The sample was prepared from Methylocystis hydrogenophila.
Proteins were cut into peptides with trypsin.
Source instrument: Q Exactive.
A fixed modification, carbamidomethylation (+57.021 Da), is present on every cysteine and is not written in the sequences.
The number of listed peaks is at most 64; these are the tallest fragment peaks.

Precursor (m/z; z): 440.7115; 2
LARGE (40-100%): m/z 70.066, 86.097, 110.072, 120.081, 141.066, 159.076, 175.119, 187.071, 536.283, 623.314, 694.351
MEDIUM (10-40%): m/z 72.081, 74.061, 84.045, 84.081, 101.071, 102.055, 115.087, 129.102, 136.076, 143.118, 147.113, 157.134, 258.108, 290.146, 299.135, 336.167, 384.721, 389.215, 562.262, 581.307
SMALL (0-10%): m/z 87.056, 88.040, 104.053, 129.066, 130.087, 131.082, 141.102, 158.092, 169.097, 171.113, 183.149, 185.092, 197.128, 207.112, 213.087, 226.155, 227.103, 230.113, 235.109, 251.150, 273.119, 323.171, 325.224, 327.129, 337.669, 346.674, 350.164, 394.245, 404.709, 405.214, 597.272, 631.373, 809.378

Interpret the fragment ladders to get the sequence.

Neutral mass 879.408 Da (precursor m/z 440.7115, 2+).

We read the y series from the C-terminus, starting from water plus a proton (19.018):
y1 175.119: +156.101 = R
y2 290.146: +115.027 = D
y3 389.215: +99.069 = V
y4 536.283: +147.068 = F
y5 623.314: +87.031 = S
y6 694.351: +71.037 = A
y7 809.378: +115.027 = D
From the last y ion to the whole peptide (MH+): 71.04 = A

b series, read from the N-terminus, beginning at a proton (1.007):
b ion 187.071: +186.064 = a gap that could be W, or A + D, or E + G
b ion 258.108: +71.037 = A

ADASFVDR matches; calculated mass 879.409 Da.

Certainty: almost certain
Fragment ions:
175.12  y1
290.15  y2
389.22  y3
536.28  y4
623.31  y5
694.35  y6
809.38  y7
187.07  b2
258.11  b3
158.09  y1-17
273.12  y2-17
327.13  b4-18
159.08  a2
230.11  a3
207.11  int(SF-28)
235.11  int(SF)
405.21  int(ASFV)
72.08  imm V
88.04  imm D
120.08  imm F